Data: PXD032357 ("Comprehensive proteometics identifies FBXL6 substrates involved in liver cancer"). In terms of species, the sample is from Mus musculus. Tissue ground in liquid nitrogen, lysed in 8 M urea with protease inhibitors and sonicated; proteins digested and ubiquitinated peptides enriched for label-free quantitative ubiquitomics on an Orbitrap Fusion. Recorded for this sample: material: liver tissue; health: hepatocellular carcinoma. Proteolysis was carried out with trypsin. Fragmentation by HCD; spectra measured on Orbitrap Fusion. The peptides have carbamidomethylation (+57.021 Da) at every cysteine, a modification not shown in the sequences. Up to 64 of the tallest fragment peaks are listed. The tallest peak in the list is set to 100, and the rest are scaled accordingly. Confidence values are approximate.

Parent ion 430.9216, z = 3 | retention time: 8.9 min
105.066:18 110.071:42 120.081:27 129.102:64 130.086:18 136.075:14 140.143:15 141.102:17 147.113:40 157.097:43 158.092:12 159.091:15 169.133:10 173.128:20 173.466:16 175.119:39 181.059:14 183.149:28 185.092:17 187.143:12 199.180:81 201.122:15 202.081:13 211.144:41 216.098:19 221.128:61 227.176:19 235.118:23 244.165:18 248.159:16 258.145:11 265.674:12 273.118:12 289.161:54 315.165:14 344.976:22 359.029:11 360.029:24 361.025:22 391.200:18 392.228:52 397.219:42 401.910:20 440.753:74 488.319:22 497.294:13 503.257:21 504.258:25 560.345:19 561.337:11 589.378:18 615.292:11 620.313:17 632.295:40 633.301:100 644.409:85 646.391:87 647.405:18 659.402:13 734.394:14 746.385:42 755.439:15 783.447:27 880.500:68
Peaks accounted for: {"147.113": "y1 +K", "646.391": "y5", "783.447": "y6 +H", "392.228": "y6^2+", "880.500": "y7 +P", "440.753": "y7^2+", "497.294": "y8^2+ +I", "401.910": "y10^3+ +PL", "185.092": "b2 +SP", "129.102": "y1-H2O", "130.086": "y1-NH3", "157.097": "a2", "734.394": "int PHGSK[+114.0429]L", "110.071": "imm(H)"}
Proposed peptides:
  SPLIPHGSK[+114.0429]LK (99%)
Modified residues: a diglycine remnant of ubiquitin on K9; Calculated mass: 1289.7456 Da; Intensity explained: 31%; Bond coverage: 7 of 10; Order not shown by the fragments: G7-L10